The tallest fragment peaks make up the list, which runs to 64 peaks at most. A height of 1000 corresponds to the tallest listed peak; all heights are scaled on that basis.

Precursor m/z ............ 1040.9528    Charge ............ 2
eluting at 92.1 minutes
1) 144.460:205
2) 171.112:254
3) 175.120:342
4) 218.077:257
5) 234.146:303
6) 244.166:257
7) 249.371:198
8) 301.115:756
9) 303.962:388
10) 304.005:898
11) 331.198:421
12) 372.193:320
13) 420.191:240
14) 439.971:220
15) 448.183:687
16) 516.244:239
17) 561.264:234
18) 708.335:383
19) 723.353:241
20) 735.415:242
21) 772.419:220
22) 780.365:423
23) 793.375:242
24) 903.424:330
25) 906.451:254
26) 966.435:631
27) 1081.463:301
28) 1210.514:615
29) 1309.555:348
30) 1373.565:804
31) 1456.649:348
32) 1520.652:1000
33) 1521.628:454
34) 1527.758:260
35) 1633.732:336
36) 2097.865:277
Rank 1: GDQFLFYEDWGENM(+15.99)VSK [0.99]
PTMs: oxidation on M14 | Elemental formula: C94H129N21O31S | Precursor error: +1.3 ppm | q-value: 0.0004 | From protein: Acylamino-acid-releasing enzyme (APEH, P80227) | Protein's organism: Bos taurus | Observed mass: 2079.891 Da | Stretches of unproven order: G1-Q3, G11-V15, S16-K17
Fragment annotation:
1) 144.460:205 "none"
2) 171.112:254 "none"
3) 175.120:342 "none"
4) 218.077:257 "none"
5) 234.146:303 "y_2"
6) 244.166:257 "none"
7) 249.371:198 "none"
8) 301.115:756 "b_3"
9) 303.962:388 "none"
10) 304.005:898 "none"
11) 331.198:421 "none"
12) 372.193:320 "none"
13) 420.191:240 "a_4"
14) 439.971:220 "none"
15) 448.183:687 "b_4"
16) 516.244:239 "none"
17) 561.264:234 "b_5"
18) 708.335:383 "b_6"
19) 723.353:241 "none"
20) 735.415:242 "none"
21) 772.419:220 "none"
22) 780.365:423 "y_7"
23) 793.375:242 "none"
24) 903.424:330 "none"
25) 906.451:254 "none"
26) 966.435:631 "y_8"
27) 1081.463:301 "y_9"
28) 1210.514:615 "y_10"
29) 1309.555:348 "none"
30) 1373.565:804 "y_11"
31) 1456.649:348 "y_12-CH4SO"
32) 1520.652:1000 "y_12"
33) 1521.628:454 "none"
34) 1527.758:260 "none"
35) 1633.732:336 "y_13"
36) 2097.865:277 "none"

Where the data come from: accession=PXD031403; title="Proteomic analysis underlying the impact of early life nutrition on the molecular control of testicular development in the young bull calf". Biological source: Bos taurus. Recorded for this sample: material: testes parenchyma. Peptides were produced with trypsin as the protease. Which instrument and fragmentation? Q Exactive and HCD.